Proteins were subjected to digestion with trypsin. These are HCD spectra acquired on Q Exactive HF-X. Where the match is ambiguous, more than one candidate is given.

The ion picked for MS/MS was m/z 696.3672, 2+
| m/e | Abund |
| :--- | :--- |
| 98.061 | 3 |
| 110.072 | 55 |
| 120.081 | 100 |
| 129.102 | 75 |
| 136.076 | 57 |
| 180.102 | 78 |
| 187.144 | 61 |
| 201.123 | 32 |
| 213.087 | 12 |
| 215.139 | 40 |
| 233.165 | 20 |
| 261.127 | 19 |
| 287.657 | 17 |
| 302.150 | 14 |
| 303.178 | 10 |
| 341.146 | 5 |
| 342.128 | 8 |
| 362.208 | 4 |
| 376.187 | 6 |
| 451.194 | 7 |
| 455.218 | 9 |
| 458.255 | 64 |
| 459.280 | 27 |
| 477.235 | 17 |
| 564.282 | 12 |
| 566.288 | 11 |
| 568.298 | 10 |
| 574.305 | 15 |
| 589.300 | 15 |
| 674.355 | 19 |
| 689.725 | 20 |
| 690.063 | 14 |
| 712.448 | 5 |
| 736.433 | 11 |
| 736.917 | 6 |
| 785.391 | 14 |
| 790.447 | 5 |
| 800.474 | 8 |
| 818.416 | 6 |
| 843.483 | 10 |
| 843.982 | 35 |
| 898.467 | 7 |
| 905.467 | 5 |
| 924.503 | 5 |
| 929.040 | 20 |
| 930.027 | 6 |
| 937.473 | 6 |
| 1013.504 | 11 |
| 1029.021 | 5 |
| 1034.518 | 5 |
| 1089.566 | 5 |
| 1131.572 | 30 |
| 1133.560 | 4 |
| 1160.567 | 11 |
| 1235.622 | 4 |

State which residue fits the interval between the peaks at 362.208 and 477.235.
The interval measures 115.027 and matches aspartate (D), residue mass 115.027.

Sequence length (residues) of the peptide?
The peptide has 11 residues.

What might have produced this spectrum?
TLFDILDDRQR, secure

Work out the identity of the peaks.
imm. F = 120.081, a2 = 187.144, b2 = 215.139, y2 = 303.178, b3 = 362.208, internal-LFD = 376.187, y7^2 = 458.255, y3 = 459.280, b4 = 477.235, y4 = 574.305, y9^2 = 589.300, y6-17 = 785.391, y7-17 = 898.467, y8-17 = 1013.504, b9 = 1089.566, y9-17 = 1160.567

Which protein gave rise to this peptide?
Suppressor APC domain-containing protein 2 (Sapcd2, Q9D818), residues 34 to 44.

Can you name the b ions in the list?
b2, b3, b4 and b9.